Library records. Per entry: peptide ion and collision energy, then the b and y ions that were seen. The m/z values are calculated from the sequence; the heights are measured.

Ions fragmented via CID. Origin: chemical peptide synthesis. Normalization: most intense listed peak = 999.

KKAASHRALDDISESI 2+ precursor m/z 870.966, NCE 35
761.902,"999" = b14^2 | 1078.612,"509" = b10 | 1193.639,"410" = b11 | 806.918,"400" = y15^2 | 805.418,"390" = b15^2 | 653.865,"380" = b12^2 | 597.323,"260" = b11^2 | 697.381,"250" = b13^2 | 1484.734,"140" = y14 | 963.585,"130" = b9
779.464,"90" = b7 | 1118.569,"90" = y10 | 1306.723,"90" = b12 | 1255.628,"80" = y11 | 1342.660,"80" = y12 | 548.293,"70" = y5 | 742.871,"70" = y14^2 | 1413.697,"70" = y13 | 623.362,"60" = b6 | 850.501,"60" = b8
539.809,"50" = b10^2 | 663.320,"50" = y6 | 399.271,"40" = b4 | 778.346,"40" = y7 | 435.209,"30" = y4 | 482.296,"30" = b9^2 | 486.303,"30" = b5 | 559.788,"20" = y10^2 | 257.197,"10" = b2 | 425.754,"10" = b8^2
707.352,"10" = y13^2

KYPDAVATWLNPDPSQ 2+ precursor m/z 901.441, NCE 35
828.407,"999" = b15^2 | 770.368,"180" = y7 | 1057.495,"170" = y9 | 745.388,"140" = b7 | 1298.638,"140" = y12 | 846.436,"100" = b8 | 784.891,"90" = b14^2 | 657.284,"70" = y6 | 1145.599,"70" = b10 | 504.245,"60" = b4
736.364,"60" = b13^2 | 1655.806,"60" = b15 | 1259.642,"50" = b11 | 543.241,"40" = y5 | 674.351,"40" = b6 | 956.447,"40" = y8 | 1128.532,"40" = y10 | 1413.664,"40" = y13 | 1471.722,"40" = b13 | 1032.515,"30" = b9
331.161,"20" = y3 | 446.188,"20" = y4 | 573.303,"20" = b10^2 | 1356.695,"20" = b12 | 575.282,"10" = b5 | 630.325,"10" = b11^2 | 1227.600,"10" = y11

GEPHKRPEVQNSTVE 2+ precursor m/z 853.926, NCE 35
760.894,"999" = y13^2 | 780.400,"939" = b14^2 | 1158.601,"270" = b10 | 730.866,"230" = b13^2 | 1030.543,"130" = b9 | 705.379,"120" = b6 | 1002.474,"120" = y9 | 680.342,"110" = b12^2 | 1286.670,"80" = y11 | 712.368,"70" = y12^2
421.183,"50" = b4 | 549.251,"50" = y5 | 931.474,"50" = b8 | 643.839,"40" = y11^2 | 1272.644,"30" = b11 | 579.804,"20" = b10^2 | 636.826,"20" = b11^2 | 677.310,"20" = y6 | 802.432,"20" = b7 | 1423.729,"20" = y12
776.378,"10" = y7 | 825.416,"10" = y14^2

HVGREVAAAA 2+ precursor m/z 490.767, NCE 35
446.243,"999" = b9^2 | 410.725,"589" = b8^2 | 744.400,"330" = y8 | 375.206,"140" = b7^2 | 237.135,"120" = b2 | 843.468,"100" = y9 | 820.442,"90" = b8 | 749.405,"50" = b7 | 678.368,"40" = b6 | 339.688,"30" = b6^2
161.092,"20" = y2 | 402.235,"20" = y5

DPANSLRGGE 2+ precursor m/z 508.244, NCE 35
732.363,"999" = y7 | 618.321,"739" = y6 | 450.730,"629" = y9^2 | 485.199,"460" = b5 | 531.289,"420" = y5 | 398.167,"390" = b4 | 754.384,"390" = b7 | 284.124,"380" = b3 | 418.204,"320" = y4 | 803.401,"320" = y8
868.427,"210" = b9 | 213.087,"190" = b2 | 434.717,"190" = b9^2 | 402.204,"150" = y8^2 | 262.103,"140" = y3 | 266.148,"140" = y5^2 | 598.283,"120" = b6 | 377.696,"70" = b7^2 | 406.206,"60" = b8^2 | 148.060,"50" = y1
811.406,"50" = b8 | 205.082,"30" = y2 | 309.664,"30" = y6^2 | 366.685,"20" = y7^2

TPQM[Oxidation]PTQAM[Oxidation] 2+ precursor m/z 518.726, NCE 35
800.361,"999" = b7 | 871.398,"999" = b8 | 474.202,"939" = b4 | 563.249,"848" = y5 | 237.090,"757" = y2 | 166.053,"515" = y1 | 672.302,"333" = b6 | 365.149,"242" = y3 | 466.197,"151" = y4 | 571.254,"121" = b5
710.285,"121" = y6 | 327.166,"30" = b3

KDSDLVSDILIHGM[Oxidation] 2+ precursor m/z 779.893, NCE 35
1199.652,"999" = b11 | 901.445,"969" = y8 | 668.859,"549" = b12^2 | 658.341,"500" = b6 | 1000.513,"470" = y9 | 360.134,"440" = y3 | 1086.568,"400" = b10 | 699.386,"390" = y6 | 697.370,"360" = b13^2 | 586.302,"350" = y5
860.400,"330" = b8 | 1113.597,"330" = y10 | 973.484,"310" = b9 | 473.218,"210" = y4 | 1430.683,"200" = y13 | 559.272,"190" = b5 | 814.413,"190" = y7 | 446.188,"180" = b4 | 1315.656,"140" = y12 | 1336.711,"110" = b12
745.373,"100" = b7 | 244.129,"50" = b2 | 1228.624,"50" = y11 | 715.845,"40" = y13^2 | 331.161,"30" = b3 | 430.703,"30" = b8^2 | 614.816,"20" = y11^2 | 223.075,"10" = y2 | 487.245,"10" = b9^2 | 543.787,"10" = b10^2
1393.732,"10" = b13

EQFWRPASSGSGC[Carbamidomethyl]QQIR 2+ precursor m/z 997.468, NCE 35
932.947,"999" = y16^2 | 1247.580,"917" = y12 | 747.357,"212" = b5 | 1819.818,"106" = b16 | 905.426,"94" = y8 | 1079.490,"82" = y10 | 868.918,"71" = y15^2 | 915.447,"71" = b7 | 573.770,"59" = b10^2 | 702.344,"47" = y13^2
795.384,"47" = y14^2 | 761.372,"35" = y6 | 848.404,"35" = y7 | 1089.511,"35" = b9 | 1233.565,"35" = b11 | 1450.617,"35" = b13 | 1578.675,"35" = b14 | 1706.734,"35" = b15 | 405.177,"24" = b3 | 544.320,"24" = y4
545.259,"24" = b9^2 | 624.294,"24" = y12^2 | 704.351,"24" = y5 | 844.410,"24" = b6 | 853.871,"24" = b15^2 | 910.413,"24" = b16^2 | 1146.533,"24" = b10 | 1150.527,"24" = y11 | 1290.586,"24" = b12 | 591.256,"12" = b4

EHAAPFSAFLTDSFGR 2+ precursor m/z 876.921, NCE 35
1344.658,"999" = y12 | 1486.733,"187" = y14 | 1415.695,"176" = y13 | 409.183,"143" = b4 | 942.468,"143" = y8 | 338.146,"132" = b3 | 682.315,"121" = y6 | 466.241,"110" = y4 | 1100.537,"99" = y10 | 795.400,"88" = y7
812.399,"88" = y15^2 | 1013.505,"88" = y9 | 267.109,"55" = b2 | 581.268,"55" = y5 | 672.833,"55" = y12^2 | 811.373,"55" = b8 | 1071.526,"44" = b10 | 1287.600,"44" = b12 | 708.351,"33" = y13^2 | 958.442,"33" = b9
1247.605,"33" = y11 | 653.304,"22" = b6 | 740.336,"22" = b7 | 1521.701,"22" = b14 | 1172.573,"11" = b11

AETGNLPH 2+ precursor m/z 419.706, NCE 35
638.326,"999" = y6 | 201.087,"434" = b2 | 537.278,"174" = y5 | 319.666,"130" = y6^2 | 253.130,"87" = y2 | 302.135,"87" = b3 | 366.214,"43" = y3

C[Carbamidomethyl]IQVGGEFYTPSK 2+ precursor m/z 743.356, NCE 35
985.463,"999" = y9 | 1084.531,"390" = y10 | 1212.589,"370" = y11 | 402.181,"350" = b3 | 331.198,"330" = y3 | 1155.514,"330" = b10 | 432.245,"260" = y4 | 928.441,"230" = y8 | 501.249,"220" = b4 | 1054.466,"220" = b9
274.122,"120" = b2 | 595.309,"90" = y5 | 558.270,"80" = b5 | 606.798,"80" = y11^2 | 891.403,"70" = b8 | 615.292,"60" = b6 | 871.420,"60" = y7 | 663.340,"30" = y12^2 | 1339.599,"30" = b12 | 234.145,"20" = y2
371.692,"10" = y6^2 | 542.769,"10" = y10^2